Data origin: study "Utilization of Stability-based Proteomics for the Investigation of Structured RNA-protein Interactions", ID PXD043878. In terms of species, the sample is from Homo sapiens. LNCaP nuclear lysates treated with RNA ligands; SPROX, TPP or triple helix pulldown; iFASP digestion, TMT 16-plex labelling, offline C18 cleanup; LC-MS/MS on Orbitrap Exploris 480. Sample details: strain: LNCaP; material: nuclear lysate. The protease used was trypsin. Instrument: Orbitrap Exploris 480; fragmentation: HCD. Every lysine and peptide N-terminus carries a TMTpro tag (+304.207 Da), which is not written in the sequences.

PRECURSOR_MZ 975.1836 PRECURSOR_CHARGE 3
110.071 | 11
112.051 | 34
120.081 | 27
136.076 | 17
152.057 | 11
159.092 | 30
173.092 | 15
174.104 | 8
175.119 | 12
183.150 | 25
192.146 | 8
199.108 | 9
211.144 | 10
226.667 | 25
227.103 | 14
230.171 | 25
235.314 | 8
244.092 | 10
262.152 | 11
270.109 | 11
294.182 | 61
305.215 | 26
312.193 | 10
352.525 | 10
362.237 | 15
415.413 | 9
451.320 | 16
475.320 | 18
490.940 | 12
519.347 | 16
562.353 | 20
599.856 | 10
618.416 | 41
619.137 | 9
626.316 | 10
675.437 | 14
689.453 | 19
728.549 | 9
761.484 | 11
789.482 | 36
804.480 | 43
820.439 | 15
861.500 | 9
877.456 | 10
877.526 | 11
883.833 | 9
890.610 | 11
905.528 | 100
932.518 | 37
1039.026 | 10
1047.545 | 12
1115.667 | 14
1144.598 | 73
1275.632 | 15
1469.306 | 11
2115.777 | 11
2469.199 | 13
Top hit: TLVADTPLTAVDFMPDGATLAIGSSR 90%
Chemical formula: C122[13C]7H212N30[15N]2O42S
Monoisotopic mass: 2922.5333 Da
Bonds covered: 12 of 25
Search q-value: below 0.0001
Residues whose order the peaks leave open: T1-L2, P7-L8, T9-F13, G17-S24
Fragment matches: 120.081 -> imm(F), 175.119 -> y1, 244.092 -> int(DGA), 262.152 -> y2, 270.109 -> int(PDG), 294.182 -> int(TPL-H2O), 305.215 -> intact tag, 312.193 -> int(TPL), 519.347 -> b2, 618.416 -> b3, 689.453 -> b4, 804.480 -> b5, 905.528 -> b6, 932.518 -> y10, 1047.545 -> y11, 1115.667 -> b8, 1144.598 -> y12, 1275.632 -> y13